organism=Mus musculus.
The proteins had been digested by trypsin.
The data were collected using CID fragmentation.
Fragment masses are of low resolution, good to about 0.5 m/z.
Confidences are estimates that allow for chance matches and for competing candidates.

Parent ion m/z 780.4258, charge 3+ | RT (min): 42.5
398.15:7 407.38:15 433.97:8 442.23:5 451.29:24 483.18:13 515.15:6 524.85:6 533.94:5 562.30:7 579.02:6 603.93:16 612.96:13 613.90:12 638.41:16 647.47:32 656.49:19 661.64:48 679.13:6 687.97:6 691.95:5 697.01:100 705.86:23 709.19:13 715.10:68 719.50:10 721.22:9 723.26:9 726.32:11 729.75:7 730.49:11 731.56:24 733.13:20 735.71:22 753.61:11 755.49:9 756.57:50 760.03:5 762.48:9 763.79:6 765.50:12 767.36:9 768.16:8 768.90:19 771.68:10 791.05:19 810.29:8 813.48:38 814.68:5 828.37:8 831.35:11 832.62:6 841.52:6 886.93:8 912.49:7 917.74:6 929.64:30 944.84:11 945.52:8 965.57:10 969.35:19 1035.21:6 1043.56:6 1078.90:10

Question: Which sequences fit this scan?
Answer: (tmtpro)-HGPAQAVTGTSVTS(ph)PIK(tmtpro)
Probability: 99%

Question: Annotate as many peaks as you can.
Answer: [(433.97, "b6^2"), (442.23, "b1"), (451.29, "y1"), (533.94, "b8^2"), (612.96, "b10^2"), (647.47, "b11-18^2"), (656.49, "b11^2"), (661.64, "y3"), (687.97, "y10^2"), (697.01, "b12-18^2"), (705.86, "b12^2"), (730.49, "y4-98"), (756.57, "b13^2"), (791.05, "b14-98^2"), (828.37, "y4 or y13-18^2"), (929.64, "y5"), (965.57, "b7")]